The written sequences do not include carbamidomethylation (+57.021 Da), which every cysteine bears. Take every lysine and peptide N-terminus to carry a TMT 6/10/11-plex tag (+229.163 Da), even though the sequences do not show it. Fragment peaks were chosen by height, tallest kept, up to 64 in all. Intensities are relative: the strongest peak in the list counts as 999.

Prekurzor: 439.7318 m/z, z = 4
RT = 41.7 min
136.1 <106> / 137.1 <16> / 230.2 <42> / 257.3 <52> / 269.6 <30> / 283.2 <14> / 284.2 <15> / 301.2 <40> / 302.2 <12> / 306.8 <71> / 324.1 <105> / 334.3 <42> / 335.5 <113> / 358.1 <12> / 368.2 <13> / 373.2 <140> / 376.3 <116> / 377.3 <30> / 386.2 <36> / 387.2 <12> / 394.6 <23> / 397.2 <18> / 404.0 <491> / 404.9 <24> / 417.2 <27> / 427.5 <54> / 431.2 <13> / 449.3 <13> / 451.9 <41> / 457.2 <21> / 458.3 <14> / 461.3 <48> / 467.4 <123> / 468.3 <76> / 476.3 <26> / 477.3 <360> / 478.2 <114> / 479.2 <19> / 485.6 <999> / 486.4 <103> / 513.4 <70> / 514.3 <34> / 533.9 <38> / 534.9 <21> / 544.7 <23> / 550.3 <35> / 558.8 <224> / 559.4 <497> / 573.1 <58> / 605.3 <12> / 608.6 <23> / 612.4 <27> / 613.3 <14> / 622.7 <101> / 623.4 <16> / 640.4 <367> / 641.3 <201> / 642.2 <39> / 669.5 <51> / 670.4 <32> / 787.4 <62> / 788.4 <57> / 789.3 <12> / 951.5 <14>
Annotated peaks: 376.3 y1 +K, 513.4 y2 +H, 257.3 y2 2+, 306.8 y3 2+ +V, 669.5 y4 +G, 335.5 y4 2+, 404.0 y5 2+ +H, 485.6 y6 2+ +Y, 324.1 y6 3+, 558.8 y7 2+ +F, 373.2 y7 3+, 477.3 b2 +SC, 787.4 b4 +YF, 622.7 b8 2+, 640.4 b3 or y8 2+, 136.1 immonium Y, 377.3 y1 M+1, 478.2 b2 M+1
Peptide: SCYFYHGVHK
ID confidence: very high
PTMs: only the fixed ones | Monoisotopic mass: 1754.8968 Da | Share of listed intensity explained: 63% | Source protein: Fanconi anemia group J protein (BRIP1, Q9BX63) | Taxon: Homo sapiens | Observed mass: 1754.898 Da

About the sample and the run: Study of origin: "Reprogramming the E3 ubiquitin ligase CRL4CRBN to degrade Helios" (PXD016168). Taxonomy: Homo sapiens. Recorded for this sample: run type: fraction series; strain: Jurkat; material: cells; health: T-cell acute lymphoblastic leukemia cell line; time: 4 hours; tmt channels: vehicle (DMSO) x3, ALV1 1 µM, ALV2 1 µM; fraction: 24. Enzyme used for proteolysis: trypsin. Tandem mass spectra were obtained on Orbitrap Fusion Lumos by means of CID fragmentation. Expect fragment mass errors of up to 0.5 m/z.